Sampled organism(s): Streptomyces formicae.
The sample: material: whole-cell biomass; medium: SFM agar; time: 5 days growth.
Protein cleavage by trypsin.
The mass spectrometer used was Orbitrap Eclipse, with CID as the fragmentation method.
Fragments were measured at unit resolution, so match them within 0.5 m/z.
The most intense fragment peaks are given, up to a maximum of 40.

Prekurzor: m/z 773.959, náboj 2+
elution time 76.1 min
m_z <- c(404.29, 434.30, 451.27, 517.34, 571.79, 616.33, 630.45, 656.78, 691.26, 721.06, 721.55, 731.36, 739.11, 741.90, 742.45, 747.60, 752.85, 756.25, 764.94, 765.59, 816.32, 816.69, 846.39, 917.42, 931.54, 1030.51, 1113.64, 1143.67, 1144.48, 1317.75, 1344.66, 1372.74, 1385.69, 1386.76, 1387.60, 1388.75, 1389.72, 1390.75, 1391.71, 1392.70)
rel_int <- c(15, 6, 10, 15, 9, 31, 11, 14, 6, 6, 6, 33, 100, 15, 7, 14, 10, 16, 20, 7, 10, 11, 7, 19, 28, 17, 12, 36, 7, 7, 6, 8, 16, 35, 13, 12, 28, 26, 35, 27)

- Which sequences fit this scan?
  #1 (+304.21)-VLLADDQTLVR, very high, 99%

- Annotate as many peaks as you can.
    616.33 y(5)
  731.36 y(6)
  846.39 y(7)
  917.42 y(8)
  1030.51 y(9)
  1143.67 y(10)
  404.29 b(1)
  517.34 b(2)
  630.45 b(3)
  931.54 b(6)
  1372.74 b(10)
  764.94 precursor-18^2
  1144.48 y(10) M+1

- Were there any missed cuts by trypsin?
  No missed sites.

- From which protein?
  DNA-binding response regulator, LuxR family (KY5_0189, A0A291Q128), residues 7 to 17 (other genes whose proteins hold it: 1).

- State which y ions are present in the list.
  y5, y6, y7, y8, y9 and y10.